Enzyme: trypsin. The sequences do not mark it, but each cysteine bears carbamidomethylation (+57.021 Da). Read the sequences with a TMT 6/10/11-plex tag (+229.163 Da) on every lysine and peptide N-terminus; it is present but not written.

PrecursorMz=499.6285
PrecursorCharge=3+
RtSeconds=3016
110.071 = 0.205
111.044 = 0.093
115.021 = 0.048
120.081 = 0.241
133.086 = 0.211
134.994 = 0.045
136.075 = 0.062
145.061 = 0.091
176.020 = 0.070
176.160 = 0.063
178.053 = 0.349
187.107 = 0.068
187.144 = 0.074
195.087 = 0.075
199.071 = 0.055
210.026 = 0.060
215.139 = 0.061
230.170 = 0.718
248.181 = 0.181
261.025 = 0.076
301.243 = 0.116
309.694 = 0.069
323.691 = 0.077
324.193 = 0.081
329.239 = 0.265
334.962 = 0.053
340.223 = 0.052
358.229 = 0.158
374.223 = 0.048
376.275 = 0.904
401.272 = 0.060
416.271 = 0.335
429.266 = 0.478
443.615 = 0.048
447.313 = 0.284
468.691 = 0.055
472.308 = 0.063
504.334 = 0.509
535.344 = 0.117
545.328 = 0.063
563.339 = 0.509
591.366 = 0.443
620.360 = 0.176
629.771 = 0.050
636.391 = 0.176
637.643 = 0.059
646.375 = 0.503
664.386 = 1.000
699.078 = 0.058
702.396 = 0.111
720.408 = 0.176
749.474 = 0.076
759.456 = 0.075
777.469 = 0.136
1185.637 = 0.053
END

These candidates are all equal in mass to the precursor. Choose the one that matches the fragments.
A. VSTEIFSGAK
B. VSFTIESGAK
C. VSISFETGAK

VSFTIESGAK, option B. How many b and y ions does each candidate match? 7 for A, 10 for B and 5 for C.

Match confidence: very high
Fragment ions: 376.275 y1, 447.313 y2, 504.334 y3, 591.366 y4, 720.408 y5, 329.239 b1, 416.271 b2, 563.339 b3, 664.386 b4, 777.469 b5, 702.396 y5-H2O, 545.328 b3-H2O, 646.375 b4-H2O, 759.456 b5-H2O, 301.243 a1, 535.344 a3, 636.391 a4, 749.474 a5, 145.061 int SG, 187.144 int TI-CO, 215.139 int TI, 120.081 imm F, 230.170 whole tag